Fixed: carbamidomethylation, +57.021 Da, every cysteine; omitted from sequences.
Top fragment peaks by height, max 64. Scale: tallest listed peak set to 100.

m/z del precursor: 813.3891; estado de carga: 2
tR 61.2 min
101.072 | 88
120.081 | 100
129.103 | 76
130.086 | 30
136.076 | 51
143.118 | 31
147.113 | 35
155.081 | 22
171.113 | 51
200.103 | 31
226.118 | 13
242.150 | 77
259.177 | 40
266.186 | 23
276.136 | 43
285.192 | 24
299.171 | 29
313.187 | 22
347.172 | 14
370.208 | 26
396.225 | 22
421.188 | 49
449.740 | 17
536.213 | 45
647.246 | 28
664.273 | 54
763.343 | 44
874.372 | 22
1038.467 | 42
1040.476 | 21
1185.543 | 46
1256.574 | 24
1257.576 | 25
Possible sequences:
#1 AGLQAFFQVQDCNK [90%]
PTMs: only the fixed ones
Elemental formula: C71H108N20O22S
Calculated mass: 1624.7668 Da
Mass error: -1.9 ppm
Matched intensity: 81%
Backbone bonds with an ion: 9 of 13
From protein: Ceruloplasmin (CP, F6PQ46)
Protein positions: 345-358
Order taken from the database: A1-L3, F7-Q8, C12-N13
Identified fragments: {"a2": 101.072, "F immonium": 120.081, "y1-H2O": 129.103, "y1-NH3": 130.086, "internal-GL-CO": 143.118, "y1": 147.113, "internal-GL": 171.113, "internal-QA": 200.103, "b3": 242.150, "internal-FQ": 276.136, "internal-GLQ": 299.171, "internal-LQA": 313.187, "internal-QAF": 347.172, "b4": 370.208, "y3": 421.188, "y4": 536.213, "y5-NH3": 647.246, "y5": 664.273, "y6": 763.343, "y7-NH3": 874.372, "y8": 1038.467, "y9": 1185.543, "y10": 1256.574, "y10 isotope": 1257.576}

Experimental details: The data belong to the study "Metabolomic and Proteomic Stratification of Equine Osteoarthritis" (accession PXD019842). The sample was prepared from Equus caballus. Sample details: material: synovial fluid; extract: ProteoMiner depleted. Peptides were generated by digestion with trypsin. The instrument in this experiment was Q Exactive.